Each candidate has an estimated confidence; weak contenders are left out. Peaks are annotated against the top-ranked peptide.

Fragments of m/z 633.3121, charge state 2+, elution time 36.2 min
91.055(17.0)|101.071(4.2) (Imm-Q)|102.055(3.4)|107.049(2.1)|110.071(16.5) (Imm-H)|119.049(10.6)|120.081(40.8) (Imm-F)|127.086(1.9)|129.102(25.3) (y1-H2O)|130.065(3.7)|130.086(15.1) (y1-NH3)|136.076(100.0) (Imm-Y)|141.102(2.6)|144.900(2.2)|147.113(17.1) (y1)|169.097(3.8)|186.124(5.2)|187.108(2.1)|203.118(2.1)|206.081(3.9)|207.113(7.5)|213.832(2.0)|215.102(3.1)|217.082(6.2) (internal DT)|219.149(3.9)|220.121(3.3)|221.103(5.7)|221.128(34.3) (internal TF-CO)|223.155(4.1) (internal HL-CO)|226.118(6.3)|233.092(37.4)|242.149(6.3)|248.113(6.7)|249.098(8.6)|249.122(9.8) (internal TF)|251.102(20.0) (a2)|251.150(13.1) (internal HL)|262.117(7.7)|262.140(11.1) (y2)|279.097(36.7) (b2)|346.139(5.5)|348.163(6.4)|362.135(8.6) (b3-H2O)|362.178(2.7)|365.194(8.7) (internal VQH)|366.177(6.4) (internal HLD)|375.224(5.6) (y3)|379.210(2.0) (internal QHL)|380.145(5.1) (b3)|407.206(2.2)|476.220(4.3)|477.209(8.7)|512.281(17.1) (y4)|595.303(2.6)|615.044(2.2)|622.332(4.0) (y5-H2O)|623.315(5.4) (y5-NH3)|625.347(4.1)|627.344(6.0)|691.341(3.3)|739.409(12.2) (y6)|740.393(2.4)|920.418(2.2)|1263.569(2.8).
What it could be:
1) YDTFVQHLDK [0.99]
Formula: C58H84N14O18
Theoretical neutral mass: 1264.6088 Da
Precursor mass error: +0.7 ppm
Explained intensity: 67%
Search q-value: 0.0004
Neutral mass: 1264.610 Da
Order not shown by the fragments: Y1-D2, V5-Q6

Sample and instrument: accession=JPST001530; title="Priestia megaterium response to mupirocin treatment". Sample origin: Priestia megaterium NBRC 15308 = ATCC 14581. Sample conditions: strain: NBRC 15308 (ATCC 14581). Digestion of the proteins employed trypsin. For these measurements the instrument was Q Exactive.